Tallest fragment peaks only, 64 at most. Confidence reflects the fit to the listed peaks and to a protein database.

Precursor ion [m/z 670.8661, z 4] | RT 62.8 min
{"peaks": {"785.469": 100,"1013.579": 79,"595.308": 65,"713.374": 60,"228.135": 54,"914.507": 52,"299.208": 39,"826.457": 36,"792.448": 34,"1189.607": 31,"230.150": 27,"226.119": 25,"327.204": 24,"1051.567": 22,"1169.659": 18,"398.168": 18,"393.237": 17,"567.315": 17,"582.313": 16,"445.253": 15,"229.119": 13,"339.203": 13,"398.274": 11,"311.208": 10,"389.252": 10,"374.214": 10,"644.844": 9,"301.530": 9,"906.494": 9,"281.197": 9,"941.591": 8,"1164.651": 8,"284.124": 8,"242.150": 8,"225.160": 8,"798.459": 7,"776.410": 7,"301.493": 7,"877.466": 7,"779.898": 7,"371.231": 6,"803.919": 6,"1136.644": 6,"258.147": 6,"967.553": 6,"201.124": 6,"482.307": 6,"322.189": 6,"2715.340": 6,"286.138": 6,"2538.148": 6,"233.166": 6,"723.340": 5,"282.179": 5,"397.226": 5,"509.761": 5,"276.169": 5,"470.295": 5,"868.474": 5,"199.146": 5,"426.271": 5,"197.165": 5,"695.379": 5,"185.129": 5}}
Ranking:
* QRLWEIPAGLLDVPGENPLHAAQR 0.90
Mods: none; Molecular formula: C120H190N36O34; Calculated mass: 2679.4245 Da; Precursor error: +4.0 ppm; Explained intensity: 40%; Backbone bonds with an ion: 11 of 23; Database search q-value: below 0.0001; Source protein: NUDIX hydrolase (OGH68_07670, A0ABY6I303); Organism: Streptomyces peucetius; Observed mass: 2679.435 Da; Residues whose order the peaks leave open: Q1-E5, P7-G9, L11-D12, P14-E16, P18-L19, A22-R24
Identified fragments: 595.308 y11(2+), 713.374 b5, 826.457 b6, 792.448 y7, 1189.607 y11, 226.119 PAG internal, 1051.567 b9, 398.168 PGEN internal, 567.315 PAGLLD internal, 582.313 y5, 445.253 y4, 339.203 IPAG internal, 374.214 y3, 644.844 y12(2+), 906.494 y8, 1164.651 b10, 284.124 PGE internal, 242.150 AGL internal, 798.459 a6, 322.189 LHA internal, 282.179 IPA internal, 509.761 y9-NH3(2+)

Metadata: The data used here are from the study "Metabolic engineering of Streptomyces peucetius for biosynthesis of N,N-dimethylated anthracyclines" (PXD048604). Sample from Streptomyces peucetius subsp. caesius. Proteins were subjected to digestion with trypsin. These are HCD spectra acquired on Q Exactive HF.